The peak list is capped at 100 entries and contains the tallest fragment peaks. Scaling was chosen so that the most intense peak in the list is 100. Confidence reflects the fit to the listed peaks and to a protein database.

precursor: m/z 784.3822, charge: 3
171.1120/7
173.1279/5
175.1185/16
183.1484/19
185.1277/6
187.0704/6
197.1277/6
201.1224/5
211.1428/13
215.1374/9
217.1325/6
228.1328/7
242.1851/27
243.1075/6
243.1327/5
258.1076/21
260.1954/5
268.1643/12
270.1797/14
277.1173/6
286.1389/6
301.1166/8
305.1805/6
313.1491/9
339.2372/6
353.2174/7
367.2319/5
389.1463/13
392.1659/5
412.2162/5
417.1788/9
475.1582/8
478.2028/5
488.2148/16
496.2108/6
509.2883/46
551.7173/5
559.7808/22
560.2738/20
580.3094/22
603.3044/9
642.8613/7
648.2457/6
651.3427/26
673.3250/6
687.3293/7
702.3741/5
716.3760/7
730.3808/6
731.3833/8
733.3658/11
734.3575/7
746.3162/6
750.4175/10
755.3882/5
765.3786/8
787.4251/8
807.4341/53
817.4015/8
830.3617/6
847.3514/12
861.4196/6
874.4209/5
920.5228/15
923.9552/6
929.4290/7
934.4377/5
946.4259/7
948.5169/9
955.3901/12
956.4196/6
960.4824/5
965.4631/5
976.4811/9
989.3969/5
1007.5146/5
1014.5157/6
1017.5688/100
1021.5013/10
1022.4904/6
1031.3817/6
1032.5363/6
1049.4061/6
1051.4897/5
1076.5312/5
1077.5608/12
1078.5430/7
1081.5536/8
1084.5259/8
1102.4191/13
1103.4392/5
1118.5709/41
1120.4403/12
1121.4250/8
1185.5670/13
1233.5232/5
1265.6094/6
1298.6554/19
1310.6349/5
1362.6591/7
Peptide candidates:
- ADAMVC[Carbamidomethyl]GGAESAITPLGVAGFASAK (confidence 0.99)
Elemental formula: C100H163N27O34S2
Mass error: -2.1 ppm
Order taken from the database: A1-D2, G7-S11, G20-A22, S23-K25
Interpreted peaks: 305.1805 [y(3)] | 580.3094 [y(6)] | 651.3427 [y(7)] | 750.4175 [y(8)] | 807.4341 [y(9)] | 920.5228 [y(10)] | 1017.5688 [y(11)] | 509.2883 [y(11)(2+)] | 187.0704 [b(2)] | 258.1076 [b(3)] | 389.1463 [b(4)] | 488.2148 [b(5)] | 648.2457 [b(6)] | 1049.4061 [b(11)] | 1120.4403 [b(12)] | 1233.5232 [b(13)] | 201.1224 [y(2)-NH3] | 642.8613 [y(14)-H2O(2+)] | 923.9552 [y(20)-NH3(2+)] | 1031.3817 [b(11)-H2O] | 1102.4191 [b(12)-H2O] | 228.1328 [int. GVA] | 268.1643 [int. PLG] | 270.1797 [int. LGV] | 367.2319 [int. PLGV] | 417.1788 [int. DAMV]

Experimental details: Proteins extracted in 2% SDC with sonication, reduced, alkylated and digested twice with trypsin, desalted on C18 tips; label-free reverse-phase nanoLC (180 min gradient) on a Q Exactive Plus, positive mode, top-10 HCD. Conditions of this sample: organism: Synechococcus; treatment: cyanophage infection. The protease used was trypsin. Fragmentation was carried out by HCD.